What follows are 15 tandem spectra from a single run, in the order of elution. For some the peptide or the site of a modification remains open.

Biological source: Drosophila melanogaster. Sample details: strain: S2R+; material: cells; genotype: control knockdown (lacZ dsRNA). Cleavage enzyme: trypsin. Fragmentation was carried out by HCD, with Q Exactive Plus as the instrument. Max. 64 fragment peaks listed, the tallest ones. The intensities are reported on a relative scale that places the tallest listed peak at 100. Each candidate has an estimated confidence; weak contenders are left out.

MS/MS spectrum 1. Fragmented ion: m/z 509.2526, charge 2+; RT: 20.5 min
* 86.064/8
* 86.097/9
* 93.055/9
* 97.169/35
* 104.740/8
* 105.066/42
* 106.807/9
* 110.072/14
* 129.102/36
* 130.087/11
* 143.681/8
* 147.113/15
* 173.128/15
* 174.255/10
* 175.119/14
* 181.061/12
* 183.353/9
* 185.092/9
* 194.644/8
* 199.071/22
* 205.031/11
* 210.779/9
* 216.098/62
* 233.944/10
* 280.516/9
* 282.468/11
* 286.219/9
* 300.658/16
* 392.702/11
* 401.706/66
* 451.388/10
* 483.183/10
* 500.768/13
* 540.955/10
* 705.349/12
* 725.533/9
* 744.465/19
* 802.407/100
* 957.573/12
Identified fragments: none
Interpretation: no reliable match

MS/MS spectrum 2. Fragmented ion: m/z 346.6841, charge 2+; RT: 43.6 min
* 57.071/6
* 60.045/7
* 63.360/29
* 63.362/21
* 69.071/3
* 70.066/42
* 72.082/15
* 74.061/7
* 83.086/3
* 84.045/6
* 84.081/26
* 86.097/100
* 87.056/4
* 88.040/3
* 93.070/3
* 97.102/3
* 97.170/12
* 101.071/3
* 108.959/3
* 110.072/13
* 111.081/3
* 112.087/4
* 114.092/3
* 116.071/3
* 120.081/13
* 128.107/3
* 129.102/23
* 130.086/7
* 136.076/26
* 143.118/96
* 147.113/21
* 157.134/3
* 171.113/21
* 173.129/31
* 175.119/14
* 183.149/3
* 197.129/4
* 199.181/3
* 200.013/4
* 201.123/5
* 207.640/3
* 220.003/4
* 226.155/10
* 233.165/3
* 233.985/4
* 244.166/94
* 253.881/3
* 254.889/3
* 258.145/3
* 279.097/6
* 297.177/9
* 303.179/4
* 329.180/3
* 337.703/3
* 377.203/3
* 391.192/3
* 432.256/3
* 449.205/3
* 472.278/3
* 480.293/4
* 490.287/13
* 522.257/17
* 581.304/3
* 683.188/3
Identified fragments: none
Interpretation: unknown

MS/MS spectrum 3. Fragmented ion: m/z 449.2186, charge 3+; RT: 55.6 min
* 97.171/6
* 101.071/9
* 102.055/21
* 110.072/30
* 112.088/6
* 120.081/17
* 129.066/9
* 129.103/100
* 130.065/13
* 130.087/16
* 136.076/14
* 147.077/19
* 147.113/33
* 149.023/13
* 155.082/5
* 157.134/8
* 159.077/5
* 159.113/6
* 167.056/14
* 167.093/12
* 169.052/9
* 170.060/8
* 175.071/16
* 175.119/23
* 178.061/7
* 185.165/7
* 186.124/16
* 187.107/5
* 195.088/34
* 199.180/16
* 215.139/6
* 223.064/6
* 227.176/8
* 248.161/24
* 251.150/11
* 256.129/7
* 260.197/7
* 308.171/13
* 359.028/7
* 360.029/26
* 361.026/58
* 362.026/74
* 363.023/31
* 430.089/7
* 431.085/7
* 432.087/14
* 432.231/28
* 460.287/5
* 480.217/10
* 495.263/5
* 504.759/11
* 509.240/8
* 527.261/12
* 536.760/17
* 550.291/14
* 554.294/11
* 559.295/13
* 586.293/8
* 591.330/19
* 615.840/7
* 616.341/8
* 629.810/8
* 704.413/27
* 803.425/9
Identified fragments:
y1 147.113
y2 260.197
y7++ 480.217
y8++ 536.760
y9++ 586.293
y10++ 629.810
b2 175.071
y1-H2O 129.103
y1-NH3 130.087
y8-CH4SO++ 504.759
y9-CH4SO++ 554.294
b3-H2O 256.129
a2 147.077
Imm-H 110.072
Interpretation: SSVLHM(ox)M(ox)HMIK
Estimated probability: 40%
Could also be: SSVLHM(ox)MHM(ox)IK - 30%; SSVLHMM(ox)HM(ox)IK - 25%

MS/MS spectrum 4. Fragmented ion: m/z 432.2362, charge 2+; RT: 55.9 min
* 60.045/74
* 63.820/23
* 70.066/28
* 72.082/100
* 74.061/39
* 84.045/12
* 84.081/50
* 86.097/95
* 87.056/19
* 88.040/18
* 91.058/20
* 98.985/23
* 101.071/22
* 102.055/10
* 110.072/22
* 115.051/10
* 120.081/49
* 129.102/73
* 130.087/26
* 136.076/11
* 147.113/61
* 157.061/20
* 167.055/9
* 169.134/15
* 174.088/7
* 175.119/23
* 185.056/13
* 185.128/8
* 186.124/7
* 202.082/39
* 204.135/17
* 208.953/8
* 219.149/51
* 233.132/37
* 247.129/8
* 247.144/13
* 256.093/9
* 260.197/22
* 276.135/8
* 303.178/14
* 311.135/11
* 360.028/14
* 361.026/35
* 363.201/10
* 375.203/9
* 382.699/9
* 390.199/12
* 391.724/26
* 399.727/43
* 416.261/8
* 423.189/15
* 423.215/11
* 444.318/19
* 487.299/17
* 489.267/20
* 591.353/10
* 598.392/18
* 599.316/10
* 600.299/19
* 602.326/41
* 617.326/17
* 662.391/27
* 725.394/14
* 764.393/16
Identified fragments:
y1 147.113
y2 260.197
y4 444.318
y5 591.353
y6 662.391
b2 202.082
y1-H2O 129.102
y1-NH3 130.087
y6-CH4SO 598.392
b2-NH3 185.056
b3-NH3 256.093
a1 60.045
a2 174.088
Imm-K-NH3 84.081
Imm-L/I 86.097
Imm-N 87.056
Interpretation: SNAM(ox)ALLK
Estimated probability: 90%
Probable second peptide in the scan: VFQVGEGK/2 at m/z 432.23, with y2 204.135, b2 247.144, b3 375.203, y4 390.199, y5 489.267, y6 617.326, y7 764.393

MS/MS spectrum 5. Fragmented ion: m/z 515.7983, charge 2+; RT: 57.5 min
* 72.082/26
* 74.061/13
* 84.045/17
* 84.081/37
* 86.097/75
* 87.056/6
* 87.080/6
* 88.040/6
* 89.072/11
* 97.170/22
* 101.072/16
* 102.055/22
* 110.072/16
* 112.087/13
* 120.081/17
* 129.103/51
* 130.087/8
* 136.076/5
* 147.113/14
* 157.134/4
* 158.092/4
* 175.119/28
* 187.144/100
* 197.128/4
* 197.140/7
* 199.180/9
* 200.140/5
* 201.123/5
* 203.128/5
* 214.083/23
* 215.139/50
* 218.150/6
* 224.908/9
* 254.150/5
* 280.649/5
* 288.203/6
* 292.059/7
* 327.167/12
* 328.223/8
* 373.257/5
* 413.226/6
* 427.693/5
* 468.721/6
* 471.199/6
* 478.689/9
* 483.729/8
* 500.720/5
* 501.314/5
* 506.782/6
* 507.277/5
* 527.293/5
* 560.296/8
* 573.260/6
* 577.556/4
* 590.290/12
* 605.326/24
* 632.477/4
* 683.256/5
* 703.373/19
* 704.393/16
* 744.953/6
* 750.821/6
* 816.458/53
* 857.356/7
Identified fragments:
y1 147.113
y5 590.290
y6 703.373
y7 816.458
b2 215.139
b3 328.223
y1-H2O 129.103
y1-NH3 130.087
y5-NH3 573.260
b2-H2O 197.128
a1 74.061
a2 187.144
Imm-Q-NH3 84.045
Imm-K-NH3 84.081
Imm-L/I 86.097
Imm-N 87.056
Imm-Q 101.072
Interpretation: TIILQNSNK
Estimated probability: 75%

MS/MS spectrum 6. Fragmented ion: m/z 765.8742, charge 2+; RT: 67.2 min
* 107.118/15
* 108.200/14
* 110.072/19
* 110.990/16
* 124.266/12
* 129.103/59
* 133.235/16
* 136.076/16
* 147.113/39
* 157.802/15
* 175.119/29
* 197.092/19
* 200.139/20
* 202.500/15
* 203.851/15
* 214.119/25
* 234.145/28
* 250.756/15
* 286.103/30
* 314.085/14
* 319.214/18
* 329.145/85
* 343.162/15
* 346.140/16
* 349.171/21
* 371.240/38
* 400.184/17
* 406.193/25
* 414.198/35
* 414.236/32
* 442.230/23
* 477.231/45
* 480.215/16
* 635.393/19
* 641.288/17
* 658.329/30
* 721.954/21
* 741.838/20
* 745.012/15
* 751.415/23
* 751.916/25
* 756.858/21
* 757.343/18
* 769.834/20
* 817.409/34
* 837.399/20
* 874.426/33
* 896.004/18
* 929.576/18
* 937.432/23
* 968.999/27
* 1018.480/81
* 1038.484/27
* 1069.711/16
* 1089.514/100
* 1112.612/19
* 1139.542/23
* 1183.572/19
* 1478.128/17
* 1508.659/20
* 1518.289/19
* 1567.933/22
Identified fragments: none
Interpretation: none found

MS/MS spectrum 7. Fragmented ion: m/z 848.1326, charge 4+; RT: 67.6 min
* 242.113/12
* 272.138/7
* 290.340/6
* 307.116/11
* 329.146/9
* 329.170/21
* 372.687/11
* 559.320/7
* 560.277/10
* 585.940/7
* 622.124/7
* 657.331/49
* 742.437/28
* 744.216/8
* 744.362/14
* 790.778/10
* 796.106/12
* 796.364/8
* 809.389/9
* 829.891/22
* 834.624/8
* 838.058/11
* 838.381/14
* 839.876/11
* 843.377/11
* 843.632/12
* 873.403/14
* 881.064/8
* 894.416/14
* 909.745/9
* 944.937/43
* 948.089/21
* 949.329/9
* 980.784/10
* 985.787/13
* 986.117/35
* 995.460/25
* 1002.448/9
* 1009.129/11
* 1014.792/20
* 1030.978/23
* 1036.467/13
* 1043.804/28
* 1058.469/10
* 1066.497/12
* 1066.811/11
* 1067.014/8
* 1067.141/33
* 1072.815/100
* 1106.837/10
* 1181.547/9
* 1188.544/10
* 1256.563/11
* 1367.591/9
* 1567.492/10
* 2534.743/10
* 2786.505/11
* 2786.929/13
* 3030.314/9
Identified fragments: none
Interpretation: none found

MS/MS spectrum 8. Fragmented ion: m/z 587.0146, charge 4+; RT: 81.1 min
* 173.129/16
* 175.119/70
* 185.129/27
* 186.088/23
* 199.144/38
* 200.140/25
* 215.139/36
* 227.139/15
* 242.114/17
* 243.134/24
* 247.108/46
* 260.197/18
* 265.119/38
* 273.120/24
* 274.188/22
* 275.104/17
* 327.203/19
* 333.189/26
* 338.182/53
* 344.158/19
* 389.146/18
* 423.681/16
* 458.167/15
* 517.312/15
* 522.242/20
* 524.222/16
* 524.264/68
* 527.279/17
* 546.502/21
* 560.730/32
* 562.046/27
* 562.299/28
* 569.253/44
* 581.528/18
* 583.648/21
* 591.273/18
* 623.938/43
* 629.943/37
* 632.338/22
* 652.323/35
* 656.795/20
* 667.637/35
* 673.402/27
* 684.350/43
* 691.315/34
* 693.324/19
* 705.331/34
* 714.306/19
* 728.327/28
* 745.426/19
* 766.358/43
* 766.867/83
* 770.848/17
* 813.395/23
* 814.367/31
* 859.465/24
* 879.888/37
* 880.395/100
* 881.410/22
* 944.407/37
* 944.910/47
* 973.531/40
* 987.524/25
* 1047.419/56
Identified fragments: none
Interpretation: no confident match

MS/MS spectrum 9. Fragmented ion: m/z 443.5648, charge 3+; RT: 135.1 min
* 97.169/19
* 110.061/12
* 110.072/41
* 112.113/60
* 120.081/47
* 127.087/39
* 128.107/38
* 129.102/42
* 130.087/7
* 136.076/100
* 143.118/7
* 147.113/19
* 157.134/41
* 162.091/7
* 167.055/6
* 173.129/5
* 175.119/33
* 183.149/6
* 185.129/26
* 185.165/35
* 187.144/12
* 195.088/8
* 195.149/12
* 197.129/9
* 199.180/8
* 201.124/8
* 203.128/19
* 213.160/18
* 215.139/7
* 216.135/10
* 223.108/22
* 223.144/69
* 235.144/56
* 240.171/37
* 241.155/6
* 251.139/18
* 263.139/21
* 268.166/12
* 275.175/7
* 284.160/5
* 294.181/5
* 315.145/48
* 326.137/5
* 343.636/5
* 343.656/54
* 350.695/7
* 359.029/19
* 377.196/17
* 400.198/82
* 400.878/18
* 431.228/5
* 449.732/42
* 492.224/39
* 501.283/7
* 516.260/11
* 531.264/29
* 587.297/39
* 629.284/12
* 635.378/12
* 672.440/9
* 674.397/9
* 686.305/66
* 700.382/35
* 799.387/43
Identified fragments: none
Interpretation: unknown

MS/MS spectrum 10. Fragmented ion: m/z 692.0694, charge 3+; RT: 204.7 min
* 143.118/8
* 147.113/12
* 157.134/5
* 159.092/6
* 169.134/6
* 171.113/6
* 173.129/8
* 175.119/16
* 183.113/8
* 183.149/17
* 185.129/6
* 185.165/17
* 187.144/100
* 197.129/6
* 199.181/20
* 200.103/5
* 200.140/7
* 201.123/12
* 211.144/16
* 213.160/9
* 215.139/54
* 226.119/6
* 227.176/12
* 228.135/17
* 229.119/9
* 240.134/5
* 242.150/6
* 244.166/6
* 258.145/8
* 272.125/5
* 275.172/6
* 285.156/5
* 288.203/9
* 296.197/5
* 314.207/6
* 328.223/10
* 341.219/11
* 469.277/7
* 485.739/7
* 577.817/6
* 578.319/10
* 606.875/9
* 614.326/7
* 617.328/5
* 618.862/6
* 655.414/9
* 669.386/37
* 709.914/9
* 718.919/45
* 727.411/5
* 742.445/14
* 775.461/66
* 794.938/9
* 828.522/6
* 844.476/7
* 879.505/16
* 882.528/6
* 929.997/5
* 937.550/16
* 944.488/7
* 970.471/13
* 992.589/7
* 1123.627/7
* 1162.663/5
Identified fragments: none
Interpretation: no reliable match

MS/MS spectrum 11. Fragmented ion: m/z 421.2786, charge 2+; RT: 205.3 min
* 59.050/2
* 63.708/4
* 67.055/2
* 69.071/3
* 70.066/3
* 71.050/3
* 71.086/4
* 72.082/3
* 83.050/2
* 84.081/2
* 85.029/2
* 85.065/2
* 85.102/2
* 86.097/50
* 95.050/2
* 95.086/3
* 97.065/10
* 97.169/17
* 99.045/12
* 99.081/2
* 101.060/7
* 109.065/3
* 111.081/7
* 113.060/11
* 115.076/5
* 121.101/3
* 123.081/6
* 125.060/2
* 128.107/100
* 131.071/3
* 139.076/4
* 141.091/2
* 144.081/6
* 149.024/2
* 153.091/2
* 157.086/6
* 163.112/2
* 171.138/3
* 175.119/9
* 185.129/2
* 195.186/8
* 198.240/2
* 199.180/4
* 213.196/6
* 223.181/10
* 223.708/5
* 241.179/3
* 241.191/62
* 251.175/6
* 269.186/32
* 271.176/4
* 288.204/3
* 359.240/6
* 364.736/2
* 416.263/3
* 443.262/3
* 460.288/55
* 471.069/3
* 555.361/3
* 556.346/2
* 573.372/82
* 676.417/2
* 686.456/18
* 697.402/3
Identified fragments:
y1 175.119
y2 288.204
y3 359.240
y4 416.263
y2-NH3 271.176
Imm-L/I 86.097
Interpretation: RRLGALR
Estimated probability: 70%

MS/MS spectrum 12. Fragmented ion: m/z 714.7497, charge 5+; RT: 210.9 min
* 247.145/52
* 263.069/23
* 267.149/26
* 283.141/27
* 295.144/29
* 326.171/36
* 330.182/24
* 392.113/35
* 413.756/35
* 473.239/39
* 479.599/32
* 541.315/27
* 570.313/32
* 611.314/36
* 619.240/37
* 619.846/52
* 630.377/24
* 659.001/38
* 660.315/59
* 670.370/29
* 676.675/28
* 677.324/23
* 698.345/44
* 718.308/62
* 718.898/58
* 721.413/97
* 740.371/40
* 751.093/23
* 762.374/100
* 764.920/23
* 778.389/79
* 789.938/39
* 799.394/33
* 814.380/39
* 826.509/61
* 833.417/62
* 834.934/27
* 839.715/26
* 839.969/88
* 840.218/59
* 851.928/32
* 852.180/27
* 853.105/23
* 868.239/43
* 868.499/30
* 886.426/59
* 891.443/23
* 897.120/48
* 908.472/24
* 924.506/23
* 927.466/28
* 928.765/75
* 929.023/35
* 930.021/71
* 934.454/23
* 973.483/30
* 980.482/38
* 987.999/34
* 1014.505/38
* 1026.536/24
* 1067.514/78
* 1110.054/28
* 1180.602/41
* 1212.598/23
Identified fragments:
y6 677.324
y7 814.380
y8 927.466
y9 1026.536
y10++ 570.313
y11++ 619.846
y12++ 670.370
y13++ 718.898
y13+++ 479.599
y23+++ 897.120
b2 263.069
b3 392.113
b5 619.240
b6 718.308
Interpretation: M(ox)DELNVYDVEFLHGC(nem)LNPTVIVIHKDSDGR
Estimated probability: 90%

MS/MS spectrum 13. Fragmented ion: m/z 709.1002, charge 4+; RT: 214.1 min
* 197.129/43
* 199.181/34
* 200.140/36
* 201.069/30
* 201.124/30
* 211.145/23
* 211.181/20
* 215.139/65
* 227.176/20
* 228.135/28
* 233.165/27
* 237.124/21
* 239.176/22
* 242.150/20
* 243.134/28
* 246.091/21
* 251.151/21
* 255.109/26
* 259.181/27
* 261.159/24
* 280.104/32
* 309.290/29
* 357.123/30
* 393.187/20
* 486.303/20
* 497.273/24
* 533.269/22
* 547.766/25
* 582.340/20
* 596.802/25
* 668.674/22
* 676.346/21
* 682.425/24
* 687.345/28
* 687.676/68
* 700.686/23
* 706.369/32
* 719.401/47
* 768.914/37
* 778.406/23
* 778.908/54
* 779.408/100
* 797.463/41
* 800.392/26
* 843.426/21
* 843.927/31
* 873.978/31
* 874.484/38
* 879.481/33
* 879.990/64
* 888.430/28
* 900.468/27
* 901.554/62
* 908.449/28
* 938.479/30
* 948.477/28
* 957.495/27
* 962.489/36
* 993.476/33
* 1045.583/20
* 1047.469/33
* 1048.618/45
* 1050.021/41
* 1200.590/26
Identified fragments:
y4 582.340
y5 719.401
y10++ 676.346
y15++ 993.476
y16++ 1050.021
y18+++ 800.392
y20+++ 888.430
Interpretation: AVYTNWLNDNKYEENFLHFLFR
Estimated probability: 90%

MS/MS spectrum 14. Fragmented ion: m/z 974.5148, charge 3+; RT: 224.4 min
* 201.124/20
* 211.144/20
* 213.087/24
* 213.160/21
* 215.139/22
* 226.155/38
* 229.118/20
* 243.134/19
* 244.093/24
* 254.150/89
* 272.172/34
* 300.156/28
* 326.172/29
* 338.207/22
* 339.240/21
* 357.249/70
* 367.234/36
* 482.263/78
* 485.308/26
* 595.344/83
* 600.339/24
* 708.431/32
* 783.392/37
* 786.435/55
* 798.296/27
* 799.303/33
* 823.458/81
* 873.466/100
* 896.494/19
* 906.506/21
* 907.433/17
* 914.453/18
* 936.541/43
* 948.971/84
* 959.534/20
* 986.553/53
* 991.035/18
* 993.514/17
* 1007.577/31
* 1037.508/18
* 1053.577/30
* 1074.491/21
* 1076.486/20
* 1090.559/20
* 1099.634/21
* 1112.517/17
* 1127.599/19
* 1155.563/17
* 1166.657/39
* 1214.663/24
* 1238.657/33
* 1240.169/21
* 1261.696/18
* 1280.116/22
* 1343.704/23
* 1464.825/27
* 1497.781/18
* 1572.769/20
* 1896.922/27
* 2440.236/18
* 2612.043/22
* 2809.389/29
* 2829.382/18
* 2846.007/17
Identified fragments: none
Interpretation: unknown

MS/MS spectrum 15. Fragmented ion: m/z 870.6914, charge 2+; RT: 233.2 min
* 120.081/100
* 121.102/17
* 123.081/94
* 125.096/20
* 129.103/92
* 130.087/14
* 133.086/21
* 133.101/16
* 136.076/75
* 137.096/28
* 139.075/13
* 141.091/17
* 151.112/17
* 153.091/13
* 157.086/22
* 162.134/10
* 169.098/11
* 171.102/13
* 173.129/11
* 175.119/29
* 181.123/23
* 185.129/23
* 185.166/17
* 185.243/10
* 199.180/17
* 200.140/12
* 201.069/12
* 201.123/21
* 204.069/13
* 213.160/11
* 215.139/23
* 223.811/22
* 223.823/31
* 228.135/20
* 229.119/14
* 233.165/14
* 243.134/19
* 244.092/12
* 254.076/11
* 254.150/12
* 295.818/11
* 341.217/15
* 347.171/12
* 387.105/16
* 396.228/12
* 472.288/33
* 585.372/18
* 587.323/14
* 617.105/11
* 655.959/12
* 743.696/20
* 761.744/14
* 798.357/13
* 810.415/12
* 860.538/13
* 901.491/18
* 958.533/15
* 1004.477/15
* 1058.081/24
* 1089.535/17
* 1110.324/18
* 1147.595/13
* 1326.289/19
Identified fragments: none
Interpretation: not identified